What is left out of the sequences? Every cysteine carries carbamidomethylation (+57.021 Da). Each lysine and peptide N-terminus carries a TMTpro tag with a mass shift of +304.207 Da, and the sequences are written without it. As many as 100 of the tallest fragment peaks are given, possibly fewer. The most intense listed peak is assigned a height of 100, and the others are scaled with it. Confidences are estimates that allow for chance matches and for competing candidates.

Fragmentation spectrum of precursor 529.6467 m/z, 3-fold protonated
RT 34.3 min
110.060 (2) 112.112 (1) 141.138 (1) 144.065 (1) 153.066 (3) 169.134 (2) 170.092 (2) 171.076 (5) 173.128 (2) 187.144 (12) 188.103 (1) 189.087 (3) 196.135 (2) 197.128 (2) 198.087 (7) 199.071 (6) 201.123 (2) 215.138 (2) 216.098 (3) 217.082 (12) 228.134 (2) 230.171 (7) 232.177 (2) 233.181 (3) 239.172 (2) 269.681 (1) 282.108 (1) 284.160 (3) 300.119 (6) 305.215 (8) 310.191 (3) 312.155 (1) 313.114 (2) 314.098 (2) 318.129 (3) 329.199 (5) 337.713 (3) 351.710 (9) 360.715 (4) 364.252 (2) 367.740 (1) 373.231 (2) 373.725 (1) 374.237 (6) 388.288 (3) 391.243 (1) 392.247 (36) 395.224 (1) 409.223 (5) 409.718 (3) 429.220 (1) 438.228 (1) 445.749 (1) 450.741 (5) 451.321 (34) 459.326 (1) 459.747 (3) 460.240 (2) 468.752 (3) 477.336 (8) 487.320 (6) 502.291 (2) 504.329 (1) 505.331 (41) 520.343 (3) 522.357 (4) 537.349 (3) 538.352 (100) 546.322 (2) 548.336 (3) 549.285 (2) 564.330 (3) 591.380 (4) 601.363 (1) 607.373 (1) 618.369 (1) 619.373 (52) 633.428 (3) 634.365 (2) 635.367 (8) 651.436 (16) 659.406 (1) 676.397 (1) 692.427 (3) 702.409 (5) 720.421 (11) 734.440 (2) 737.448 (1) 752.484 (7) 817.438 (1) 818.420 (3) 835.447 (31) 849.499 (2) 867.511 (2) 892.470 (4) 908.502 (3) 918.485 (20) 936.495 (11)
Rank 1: SINTDTLSK - 99%
Chemical formula: C56[13C]14H121N13[15N]4O23
Precursor error: +0.7 ppm
Share of listed intensity explained: 77%
Source protein: Protein NEDD1 (NEDD1, Q8NHV4)
Location: 377-385
Order not fixed by the main ion series: none
Marked peaks: 538.352: y2 | 619.373: b3 | 505.331: b2 | 392.247: b1 | 451.321: y1 | 835.447: b5 | 918.485: b6-H2O | 651.436: y3 | 187.144: internal-TL-CO | 217.082: internal-TD | 720.421: b4 | 936.495: b6 | 305.215: cleaved tag | 477.336: a2 | 198.087: internal-NT-H2O | 752.484: y4 | 487.320: b2-H2O | 199.071: internal-TD-H2O | 300.119: internal-TDT-H2O | 702.409: b4-H2O | 591.380: a3 | 520.343: y2-H2O | 216.098: internal-NT | 189.087: internal-TD-CO | 908.502: a6 | 818.420: b5-NH3 | 633.428: y3-H2O | 692.427: a4 | 318.129: internal-TDT | 201.123: internal-LS | 215.138: internal-TL | 364.252: a1 | 849.499: y5-H2O | 173.128: internal-LS-CO | 228.134: internal-IN | 197.128: internal-TL-H2O | 867.511: y5 | 817.438: b5-H2O | 367.740: y4-H2O++ | 269.681: y2++ | 188.103: internal-NT-CO | 601.363: b3-H2O

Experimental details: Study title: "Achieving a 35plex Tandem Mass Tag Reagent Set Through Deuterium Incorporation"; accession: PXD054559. The sample under study is from Homo sapiens. Sample conditions: material: cells. The digest was prepared with trypsin. MS2 fragmentation method: HCD.